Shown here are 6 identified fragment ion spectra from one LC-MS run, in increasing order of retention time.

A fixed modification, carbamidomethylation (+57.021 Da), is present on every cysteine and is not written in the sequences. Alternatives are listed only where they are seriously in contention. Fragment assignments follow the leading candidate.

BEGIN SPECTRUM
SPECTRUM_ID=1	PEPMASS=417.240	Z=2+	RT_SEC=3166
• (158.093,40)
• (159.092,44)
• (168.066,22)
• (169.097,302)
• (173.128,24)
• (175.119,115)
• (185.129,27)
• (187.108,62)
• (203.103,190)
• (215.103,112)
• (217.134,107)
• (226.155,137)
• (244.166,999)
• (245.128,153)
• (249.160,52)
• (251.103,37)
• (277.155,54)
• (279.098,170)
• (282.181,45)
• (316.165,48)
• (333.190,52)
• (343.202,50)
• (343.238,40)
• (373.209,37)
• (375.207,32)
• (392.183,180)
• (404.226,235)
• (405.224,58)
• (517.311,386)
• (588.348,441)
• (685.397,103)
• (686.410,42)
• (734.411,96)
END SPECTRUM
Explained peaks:
  175.119 y1 +R
  333.190 y3 +AS
  404.226 y4 +A
  517.311 y5 +L
  588.348 y6 +A
  685.397 y7 +P
  343.202 y7++
  245.128 b2 +FP
  316.165 b3 +A
  158.093 y1-NH3
  217.134 a2
  282.181 internal PAL
Candidate peptides:
1) FPALAASR with an M+1 precursor - very strong, 99%
Molecular formula: C38H61N11O10
Intensity explained: 40%
Cleavages seen: 6 of 7
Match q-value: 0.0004
Source protein: Uncharacterized protein (THAPSDRAFT_25744, B8CFP6)
Order not shown by the fragments: A6-S7

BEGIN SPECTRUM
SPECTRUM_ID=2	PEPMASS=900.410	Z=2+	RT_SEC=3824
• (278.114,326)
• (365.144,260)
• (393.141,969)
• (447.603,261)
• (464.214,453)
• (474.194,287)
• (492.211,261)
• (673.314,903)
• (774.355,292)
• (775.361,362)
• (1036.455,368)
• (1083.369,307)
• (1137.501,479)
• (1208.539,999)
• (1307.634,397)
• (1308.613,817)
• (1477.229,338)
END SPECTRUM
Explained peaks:
  673.314 y6
  774.355 y7 +T
  1036.455 y9 +FD
  1137.501 y10 +T
  1208.539 y11 +A
  492.211 b5
  474.194 b5-H2O
  464.214 a5
  278.114 internal GGY
  393.141 internal DGGY
  775.361 y7 iso1
Candidate peptides:
1) VDGGYVATFDTPNGEEK with an M+1 precursor - strong, 90%
Molecular formula: C78H115N19O30
Intensity explained: 71%
Cleavages seen: 6 of 16
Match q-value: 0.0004
Source protein: Protoporphyrinogen oxidase (Ppx1, B8CG99)
Order not shown by the fragments: V1-Y5, F9-D10, P12-K17

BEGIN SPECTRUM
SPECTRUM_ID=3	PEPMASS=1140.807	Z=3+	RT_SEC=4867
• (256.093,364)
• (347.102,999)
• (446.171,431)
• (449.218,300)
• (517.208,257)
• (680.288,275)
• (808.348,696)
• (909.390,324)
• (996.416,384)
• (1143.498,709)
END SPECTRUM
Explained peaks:
  449.218 y4
  680.288 y6 +AC
  808.348 y8 +GA
  909.390 y9 +T
  996.416 y10 +S
  1143.498 y11 +F
  347.102 b3 +DCA
  446.171 b4 +V
  517.208 b5 +A
Candidate peptides:
1) DCAVATANPECGGNPSDLSTQMFSTGAACCAAK with an M+1 precursor - strong, 85%
2) another sequence or form - very weak, 15%
Molecular formula: C135H215N41O53S5
Intensity explained: 92%
Cleavages seen: 9 of 32
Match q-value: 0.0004
Order not shown by the fragments: D1-A3, T6-M22, G26-A27, A28-C29, C30-K33

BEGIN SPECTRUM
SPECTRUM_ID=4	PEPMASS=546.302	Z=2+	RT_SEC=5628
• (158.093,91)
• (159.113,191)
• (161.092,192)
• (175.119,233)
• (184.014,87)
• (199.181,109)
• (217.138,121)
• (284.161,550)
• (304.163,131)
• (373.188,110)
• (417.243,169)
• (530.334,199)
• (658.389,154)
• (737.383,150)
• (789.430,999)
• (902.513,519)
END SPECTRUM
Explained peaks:
  175.119 y1 +R
  304.163 y2 +E
  417.243 y3 +I
  530.334 y4 +L
  658.389 y5 +Q
  789.430 y6 +M
  902.513 y7 +I
  158.093 y1-NH3
  284.161 b3-H2O
  161.092 a2
  373.188 internal IMQ
Candidate peptides:
1) STIMQLIER with an M+1 precursor - very strong, 99%
Molecular formula: C46H83N13O15S
Intensity explained: 84%
Cleavages seen: 7 of 8
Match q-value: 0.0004
Source protein: ABC transporter (THAPSDRAFT_22526, B8C1N1)
Order not shown by the fragments: S1-T2

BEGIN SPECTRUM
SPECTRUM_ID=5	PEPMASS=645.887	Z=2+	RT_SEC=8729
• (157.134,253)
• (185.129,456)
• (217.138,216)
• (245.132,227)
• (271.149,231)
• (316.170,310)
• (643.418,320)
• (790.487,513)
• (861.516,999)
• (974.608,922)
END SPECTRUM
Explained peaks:
  643.418 y5
  790.487 y6 +F
  861.516 y7 +A
  974.608 y8 +L
  185.129 b2 +LA
  316.170 b3 +M
  157.134 a2
  217.138 internal ML-CO
  245.132 internal ML
Candidate peptides:
1) LAMLAFLELIR with an M+1 precursor - very strong, 99%
Molecular formula: C61H104N14O14S
Intensity explained: 95%
Cleavages seen: 5 of 10
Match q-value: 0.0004
Source protein: Fucoxanthin-chlorophyll a-c binding protein, plastid (Lhcf11, B8BVI1)
Order not shown by the fragments: L1-A2, L7-R11

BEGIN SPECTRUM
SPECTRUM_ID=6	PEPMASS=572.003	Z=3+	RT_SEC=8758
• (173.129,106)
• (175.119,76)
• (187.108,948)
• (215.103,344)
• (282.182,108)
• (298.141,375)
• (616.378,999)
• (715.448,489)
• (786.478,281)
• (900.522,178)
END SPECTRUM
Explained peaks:
  175.119 y1 +R
  616.378 y6
  715.448 y7 +V
  786.478 y8 +A
  900.522 y9 +N
  215.103 b2 +DV
  298.141 b3-H2O
  187.108 a2
Candidate peptides:
1) DVTVLSVVNAVGSLIAR with an M+1 precursor - strong, 90%
Molecular formula: C75H133N21O24
Intensity explained: 95%
Cleavages seen: 6 of 16
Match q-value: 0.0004
Source protein: Glutamine--fructose-6-phosphate aminotransferase [isomerizing] (THAPSDRAFT_39696, B8BVN5)
Order not shown by the fragments: D1-V2, T3-V8, G12-A16

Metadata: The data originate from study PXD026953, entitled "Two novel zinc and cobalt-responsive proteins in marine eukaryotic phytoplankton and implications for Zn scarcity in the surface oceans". The study asks how marine diatoms respond at the proteome level to scarce zinc and cobalt, and identifies two Zn/Co responsive proteins (ZCRP-A and ZCRP-B). In this dataset, Thalassiosira pseudonana cultures grown with added zinc (no cobalt) or with a range of added cobalt (no zinc) were analysed by label-free global proteomics. Experimental condition: organism: Thalassiosira pseudonana; strain: CCMP1335; material: whole cells; treatment: cobalt added (no zinc); time: log phase; medium: EDTA-buffered trace metal seawater medium. Cleavage enzyme: trypsin. Instrument: Q Exactive.